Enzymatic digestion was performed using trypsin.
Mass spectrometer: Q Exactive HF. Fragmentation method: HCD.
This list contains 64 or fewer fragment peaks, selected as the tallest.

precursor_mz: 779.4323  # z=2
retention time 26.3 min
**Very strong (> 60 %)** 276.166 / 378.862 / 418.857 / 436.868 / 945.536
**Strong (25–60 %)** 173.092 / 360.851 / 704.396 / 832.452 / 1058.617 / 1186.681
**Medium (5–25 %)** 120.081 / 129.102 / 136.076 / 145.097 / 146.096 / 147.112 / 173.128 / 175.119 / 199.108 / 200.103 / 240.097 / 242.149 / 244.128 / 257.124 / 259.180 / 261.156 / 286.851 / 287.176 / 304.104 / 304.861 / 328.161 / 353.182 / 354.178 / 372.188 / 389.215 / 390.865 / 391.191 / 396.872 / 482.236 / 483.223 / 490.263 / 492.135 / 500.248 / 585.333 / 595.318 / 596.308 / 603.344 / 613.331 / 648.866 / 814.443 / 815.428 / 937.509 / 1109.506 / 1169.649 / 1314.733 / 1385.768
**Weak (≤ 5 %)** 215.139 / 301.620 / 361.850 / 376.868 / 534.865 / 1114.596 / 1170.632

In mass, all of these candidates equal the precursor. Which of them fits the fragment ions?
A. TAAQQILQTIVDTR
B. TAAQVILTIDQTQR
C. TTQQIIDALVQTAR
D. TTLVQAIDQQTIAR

Answer: A
Per candidate, the matched b and y ions number 17 for A, 7 for B, 1 for C and 1 for D.

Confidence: 99%
Fragment ions:
145.097  a2
173.092  b2
175.119  y1
200.103  AQ internal
215.139  TI internal
242.149  QI internal
244.128  b3
257.124  QQ internal
276.166  y2
328.161  AQQ internal
354.178  b4-H2O
372.188  b4
391.191  y3
482.236  b5-H2O
483.223  b5-NH3
490.263  y4
500.248  b5
585.333  y5-H2O
595.318  b6-H2O
596.308  b6-NH3
603.344  y5
613.331  b6
648.866  y11-H2O 2+
704.396  y6
814.443  y7-H2O
815.428  y7-NH3
832.452  y7
937.509  b9-H2O
945.536  y8
1058.617  y9
1169.649  y10-NH3
1186.681  y10
1314.733  y11
1385.768  y12